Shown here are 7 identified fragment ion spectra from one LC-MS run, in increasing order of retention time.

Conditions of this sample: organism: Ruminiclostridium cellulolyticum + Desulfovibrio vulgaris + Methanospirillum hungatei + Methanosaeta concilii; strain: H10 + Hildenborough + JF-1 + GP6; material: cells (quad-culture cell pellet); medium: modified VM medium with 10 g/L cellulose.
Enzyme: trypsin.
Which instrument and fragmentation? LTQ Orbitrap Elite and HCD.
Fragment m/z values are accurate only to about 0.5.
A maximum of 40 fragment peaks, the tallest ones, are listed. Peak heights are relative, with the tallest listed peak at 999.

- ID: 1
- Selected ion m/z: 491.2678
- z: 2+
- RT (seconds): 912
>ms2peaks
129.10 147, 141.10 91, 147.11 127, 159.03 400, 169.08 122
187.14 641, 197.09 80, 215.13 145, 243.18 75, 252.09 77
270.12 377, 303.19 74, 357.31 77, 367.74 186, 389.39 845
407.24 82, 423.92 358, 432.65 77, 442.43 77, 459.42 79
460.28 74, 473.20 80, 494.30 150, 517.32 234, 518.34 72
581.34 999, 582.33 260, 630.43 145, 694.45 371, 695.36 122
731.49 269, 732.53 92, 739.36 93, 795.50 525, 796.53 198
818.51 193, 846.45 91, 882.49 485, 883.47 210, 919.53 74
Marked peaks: 581.34: y5, 389.39: y7-H2O++ or y3-H2O, 187.14: b2, 795.50: y7, 882.49: y8, 159.03: a2, 270.12: b3-H2O, 694.45: y6, 582.33: y5 isotope, 883.47: y8 isotope, 796.53: y7 isotope, 494.30: y4, 129.10: y1-H2O, 147.11: y1, 695.36: y6 isotope, 169.08: b2-H2O, 407.24: y3, 243.18: y2-NH3
Sequence: VSTISSM[+15.9949]LK (very high)
PTMs: oxidation on M7
Mass error: -0.2 ppm
Matched intensity: 69%
Protein's organism: Ruminiclostridium cellulolyticum
Measured neutral mass: 980.521 Da

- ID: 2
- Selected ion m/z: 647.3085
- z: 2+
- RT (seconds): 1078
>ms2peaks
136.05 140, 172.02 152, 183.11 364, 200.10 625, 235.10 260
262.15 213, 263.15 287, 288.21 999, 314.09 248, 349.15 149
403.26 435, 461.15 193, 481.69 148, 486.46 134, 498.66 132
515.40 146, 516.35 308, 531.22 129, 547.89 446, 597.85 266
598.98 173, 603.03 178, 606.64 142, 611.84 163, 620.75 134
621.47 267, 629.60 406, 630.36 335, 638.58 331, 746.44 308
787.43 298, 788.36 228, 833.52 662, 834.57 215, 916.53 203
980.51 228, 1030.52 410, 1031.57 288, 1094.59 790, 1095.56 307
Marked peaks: 288.21: y2, 1094.59: y9, 833.52: y7, 200.10: b2, 547.89: y9++, 403.26: y3, 183.11: b2-NH3, 638.58: parent-H2O++, 516.35: y4, 746.44: y6, 1095.56: y9 isotope, 314.09: b3, 980.51: y8, 834.57: y7 isotope, 461.15: b4, 603.03: y10-H2O++, 611.84: y10++, 172.02: a2, 531.22: b5-NH3
Sequence: AQNM[+15.9949]STEIDLR (very high)
PTMs: oxidation on M4
Mass error: -0.5 ppm
Matched intensity: 60%
Protein's organism: Ruminiclostridium cellulolyticum
Measured neutral mass: 1292.602 Da

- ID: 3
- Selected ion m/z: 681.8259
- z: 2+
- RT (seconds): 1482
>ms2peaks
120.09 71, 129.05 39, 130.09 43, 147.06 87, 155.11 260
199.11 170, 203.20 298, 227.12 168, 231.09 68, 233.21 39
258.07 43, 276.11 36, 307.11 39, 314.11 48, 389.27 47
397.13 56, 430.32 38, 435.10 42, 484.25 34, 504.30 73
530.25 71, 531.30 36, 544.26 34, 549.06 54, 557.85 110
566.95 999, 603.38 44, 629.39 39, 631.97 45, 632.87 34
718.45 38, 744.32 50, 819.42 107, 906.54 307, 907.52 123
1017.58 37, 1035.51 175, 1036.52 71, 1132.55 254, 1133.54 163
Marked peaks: 566.95: y10++, 906.54: y8, 203.20: a2, 1132.55: y10, 1035.51: y9, 1133.54: y10 isotope, 907.52: y8 isotope, 557.85: y10-H2O++, 819.42: y7, 147.06: y1, 504.30: y4, 1036.52: y9 isotope, 231.09: b2, 389.27: y3, 603.38: y5, 130.09: y1-NH3, 258.07: y2-H2O, 129.05: y1-H2O, 718.45: y6, 1017.58: y9-H2O, 276.11: y2, 544.26: b5
Sequence: VMPESTDVDLEK (very high)
PTMs: none
Mass error: -0.9 ppm
Matched intensity: 71%
Protein's organism: Methanothrix soehngenii
Measured neutral mass: 1361.637 Da

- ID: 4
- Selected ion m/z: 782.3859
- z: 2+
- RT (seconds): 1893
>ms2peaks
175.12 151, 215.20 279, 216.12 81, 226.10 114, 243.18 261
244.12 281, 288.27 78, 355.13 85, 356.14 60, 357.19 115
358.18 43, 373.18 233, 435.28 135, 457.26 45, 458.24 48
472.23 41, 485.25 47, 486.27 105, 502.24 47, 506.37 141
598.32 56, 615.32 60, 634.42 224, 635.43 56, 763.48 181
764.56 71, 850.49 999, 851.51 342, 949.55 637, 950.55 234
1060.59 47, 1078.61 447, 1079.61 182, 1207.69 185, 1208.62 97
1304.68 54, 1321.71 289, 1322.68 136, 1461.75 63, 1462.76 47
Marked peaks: 850.49: y7, 949.55: y8, 1078.61: y9, 851.51: y7 isotope, 1321.71: y11, 215.20: a2, 243.18: b2, 950.55: y8 isotope, 373.18: y6-H2O++, 634.42: y5, 1207.69: y10, 1079.61: y9 isotope, 763.48: y6, 175.12: y1, 506.37: y4, 1322.68: y11 isotope, 435.28: y3, 357.19: b3, 486.27: b4, 1208.62: y10 isotope, 288.27: y2, 764.56: y6 isotope, 615.32: b5, 635.43: y5 isotope, 598.32: b5-NH3, 1304.68: y11-NH3, 458.24: a4, 1060.59: y9-H2O
Sequence: LENEEVSEQAFIR (very high)
PTMs: none
Mass error: -0.3 ppm
Matched intensity: 86%
Protein's organism: Ruminiclostridium cellulolyticum
Measured neutral mass: 1562.757 Da

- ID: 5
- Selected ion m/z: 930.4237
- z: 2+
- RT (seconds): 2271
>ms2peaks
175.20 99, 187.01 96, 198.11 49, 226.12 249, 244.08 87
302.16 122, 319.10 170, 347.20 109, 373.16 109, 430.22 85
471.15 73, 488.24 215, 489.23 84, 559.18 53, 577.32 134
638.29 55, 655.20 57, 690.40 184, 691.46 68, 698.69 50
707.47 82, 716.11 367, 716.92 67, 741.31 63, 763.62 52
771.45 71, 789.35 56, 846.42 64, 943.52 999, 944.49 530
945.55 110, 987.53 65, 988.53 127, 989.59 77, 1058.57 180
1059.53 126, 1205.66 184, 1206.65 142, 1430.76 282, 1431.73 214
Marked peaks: 943.52: y9, 944.49: y9 isotope, 716.11: y13++, 1430.76: y13, 1431.73: y13 isotope, 690.40: y6, 1205.66: y11, 1058.57: y10, 1206.65: y11 isotope, 577.32: y5, 1059.53: y10 isotope, 302.16: b3, 347.20: y3, 175.20: y1, 187.01: b2, 430.22: b4, 771.45: y7-H2O, 691.46: y6 isotope, 846.42: y8, 655.20: b6, 789.35: y7, 638.29: b6-NH3, 559.18: y5-H2O
Sequence: ADDQPQFDPGVLTEGDR (very high)
PTMs: none
Mass error: -0.3 ppm
Matched intensity: 71%
Protein's organism: Ruminiclostridium cellulolyticum
Measured neutral mass: 1858.833 Da

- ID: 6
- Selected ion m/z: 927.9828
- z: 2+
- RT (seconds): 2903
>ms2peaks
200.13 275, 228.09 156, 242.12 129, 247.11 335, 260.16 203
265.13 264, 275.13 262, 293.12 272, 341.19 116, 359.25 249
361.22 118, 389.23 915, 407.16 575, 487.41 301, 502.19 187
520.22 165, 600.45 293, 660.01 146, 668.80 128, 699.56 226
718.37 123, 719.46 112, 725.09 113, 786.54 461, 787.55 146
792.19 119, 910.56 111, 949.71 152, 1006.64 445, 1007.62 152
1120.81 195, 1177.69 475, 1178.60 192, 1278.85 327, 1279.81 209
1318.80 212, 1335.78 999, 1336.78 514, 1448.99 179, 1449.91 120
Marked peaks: 1335.78: y13, 389.23: b3-H2O, 407.16: b3, 1336.78: y13 isotope, 1177.69: y11, 786.54: y7, 1006.64: y9, 1278.85: y12, 487.41: y4, 600.45: y5, 293.12: b2, 265.13: a2, 275.13: b2-H2O, 359.25: y3, 699.56: y6, 1318.80: y13-NH3, 1279.81: y12 isotope, 260.16: y2, 1120.81: y10, 1178.60: y11 isotope, 502.19: b4-H2O, 1448.99: y14, 520.22: b4, 949.71: y8, 1007.62: y9 isotope, 787.55: y7 isotope, 718.37: b7-NH3, 1449.91: y14 isotope, 725.09: y14++
Sequence: EYNLGTGNGYSVLQVIK (very high)
PTMs: none
Mass error: -0.7 ppm
Matched intensity: 84%
Protein's organism: Ruminiclostridium cellulolyticum
Measured neutral mass: 1853.951 Da

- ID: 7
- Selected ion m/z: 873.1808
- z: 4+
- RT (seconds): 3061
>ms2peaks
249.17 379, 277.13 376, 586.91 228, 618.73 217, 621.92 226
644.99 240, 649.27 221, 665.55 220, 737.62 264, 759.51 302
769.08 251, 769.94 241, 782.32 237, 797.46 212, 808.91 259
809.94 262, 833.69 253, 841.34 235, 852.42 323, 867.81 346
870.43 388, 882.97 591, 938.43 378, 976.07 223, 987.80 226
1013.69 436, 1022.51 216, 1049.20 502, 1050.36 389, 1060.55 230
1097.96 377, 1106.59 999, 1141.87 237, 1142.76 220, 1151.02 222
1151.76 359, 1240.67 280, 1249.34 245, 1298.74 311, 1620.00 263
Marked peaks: 1049.20: y19++, 1013.69: y18++, 249.17: a2, 938.43: y26+++, 277.13: b2, 1249.34: y23++, 782.32: y14++, 1141.87: y21++
Sequence: YLLNSSTTINTANADM[+15.9949]NSDNAIDAIDYALLKK (high)
PTMs: oxidation on M16
Mass error: -1.1 ppm
Matched intensity: 23%
Protein's organism: Ruminiclostridium cellulolyticum
Measured neutral mass: 3488.694 Da